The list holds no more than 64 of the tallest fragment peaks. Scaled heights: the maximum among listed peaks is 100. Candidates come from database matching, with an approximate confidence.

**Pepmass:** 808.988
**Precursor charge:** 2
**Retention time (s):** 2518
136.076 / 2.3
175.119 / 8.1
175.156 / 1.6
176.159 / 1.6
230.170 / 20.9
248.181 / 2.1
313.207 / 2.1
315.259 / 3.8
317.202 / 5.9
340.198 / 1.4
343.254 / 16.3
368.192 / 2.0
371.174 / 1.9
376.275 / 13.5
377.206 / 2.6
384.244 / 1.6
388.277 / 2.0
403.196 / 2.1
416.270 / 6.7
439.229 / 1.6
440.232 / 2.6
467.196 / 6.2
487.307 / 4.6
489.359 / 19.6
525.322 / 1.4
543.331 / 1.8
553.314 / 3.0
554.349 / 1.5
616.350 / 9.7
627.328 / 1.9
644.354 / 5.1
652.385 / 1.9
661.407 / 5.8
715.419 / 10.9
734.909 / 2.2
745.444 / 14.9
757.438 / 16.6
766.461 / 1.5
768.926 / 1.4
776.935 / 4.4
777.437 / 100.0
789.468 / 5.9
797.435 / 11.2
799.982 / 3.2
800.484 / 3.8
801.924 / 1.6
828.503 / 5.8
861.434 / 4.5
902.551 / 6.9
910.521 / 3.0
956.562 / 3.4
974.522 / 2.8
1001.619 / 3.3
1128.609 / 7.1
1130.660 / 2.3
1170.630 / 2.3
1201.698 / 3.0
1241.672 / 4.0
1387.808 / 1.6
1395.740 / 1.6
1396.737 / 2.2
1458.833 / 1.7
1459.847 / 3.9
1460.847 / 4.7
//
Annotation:
376.28  y1 +K[TMT6plex]
489.36  y2 +L
661.41  y4 +GD
789.47  y5 +Q
902.55  y6 +I
1001.62  y7 +V
1130.66  y8 +E
1201.70  y9 +A
317.20  b1 +[TMT6plex]-S
416.27  b2 +V
487.31  b3 +A
616.35  b4 +E
715.42  b5 +V
828.50  b6 +I
956.56  b7 +Q
1128.61  b9 +GD
388.28  a2
799.98  p-H2O²⁺
230.17  tag ion
800.48  p-H2O²⁺+i
Top hit: [TMT6plex]-SVAEVIQGDLK[TMT6plex] (prob. 0.99)
Theoretical neutral mass: 1615.9551 Da
Cleavages seen: 9 of 10
Protein match: Nickel ABC transporter, nickel/metallophore periplasmic binding protein (nikA, A0ABX6NJP1)
Position in protein: 398-408
Organism: Oceanidesulfovibrio marinus
Residues the ladder does not order: G8-D9

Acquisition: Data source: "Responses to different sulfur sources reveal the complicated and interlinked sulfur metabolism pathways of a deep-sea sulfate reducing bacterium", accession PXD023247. Organism(s): Oceanidesulfovibrio marinus. Recorded for this sample: run type: fraction series; strain: CS1; material: cells. Proteins were cut into peptides with trypsin. Data were collected with HCD fragmentation on Q Exactive Plus.